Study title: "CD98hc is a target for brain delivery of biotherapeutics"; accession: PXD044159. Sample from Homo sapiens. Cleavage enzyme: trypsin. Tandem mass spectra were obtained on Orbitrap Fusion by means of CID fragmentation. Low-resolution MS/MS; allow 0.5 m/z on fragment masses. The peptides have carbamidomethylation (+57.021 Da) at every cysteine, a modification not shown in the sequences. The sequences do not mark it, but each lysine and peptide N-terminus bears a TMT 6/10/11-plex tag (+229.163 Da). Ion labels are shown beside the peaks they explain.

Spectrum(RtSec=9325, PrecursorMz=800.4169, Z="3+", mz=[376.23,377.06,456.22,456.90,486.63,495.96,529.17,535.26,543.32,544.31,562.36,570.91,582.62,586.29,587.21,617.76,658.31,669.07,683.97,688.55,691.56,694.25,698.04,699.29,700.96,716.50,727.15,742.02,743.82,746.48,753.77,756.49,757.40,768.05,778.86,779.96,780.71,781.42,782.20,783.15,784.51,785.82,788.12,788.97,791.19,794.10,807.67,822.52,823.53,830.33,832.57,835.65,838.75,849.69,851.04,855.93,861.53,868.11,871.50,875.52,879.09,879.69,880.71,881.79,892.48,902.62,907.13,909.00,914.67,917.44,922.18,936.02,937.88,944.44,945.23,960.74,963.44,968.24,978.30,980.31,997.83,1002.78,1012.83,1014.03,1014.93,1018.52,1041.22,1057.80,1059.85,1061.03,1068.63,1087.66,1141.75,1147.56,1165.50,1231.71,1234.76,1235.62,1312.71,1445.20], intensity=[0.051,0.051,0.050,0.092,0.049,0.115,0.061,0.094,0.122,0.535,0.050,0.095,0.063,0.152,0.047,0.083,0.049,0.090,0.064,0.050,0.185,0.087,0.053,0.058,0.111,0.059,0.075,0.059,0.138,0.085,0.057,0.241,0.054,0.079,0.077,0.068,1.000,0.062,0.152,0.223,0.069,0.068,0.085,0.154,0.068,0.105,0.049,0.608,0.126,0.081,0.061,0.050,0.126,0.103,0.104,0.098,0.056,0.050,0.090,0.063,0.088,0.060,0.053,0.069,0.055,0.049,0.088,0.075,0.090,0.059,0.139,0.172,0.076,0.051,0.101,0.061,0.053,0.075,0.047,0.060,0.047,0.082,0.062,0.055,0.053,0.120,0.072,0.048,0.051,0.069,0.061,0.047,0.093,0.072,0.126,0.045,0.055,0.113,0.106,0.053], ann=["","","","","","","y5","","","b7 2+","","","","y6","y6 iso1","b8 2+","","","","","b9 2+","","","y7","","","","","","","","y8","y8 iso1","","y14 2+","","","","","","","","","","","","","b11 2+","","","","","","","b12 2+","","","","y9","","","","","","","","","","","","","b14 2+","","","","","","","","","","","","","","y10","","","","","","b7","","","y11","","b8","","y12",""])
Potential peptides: {"RPVFNEDFFFDGLGPASVR": "99%"}
Monoisotopic mass: 2398.2273 Da | Explained intensity: 29% | Cleavages seen: 9 of 18 | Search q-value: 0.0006 | Protein: C2 calcium-dependent domain-containing protein 4C (C2CD4C, Q8TF44) | Position in protein: 368-386 | Species: Homo sapiens | Observed mass: 2398.229 Da | Order taken from the database: R1-N5, E6-D7, P15-R19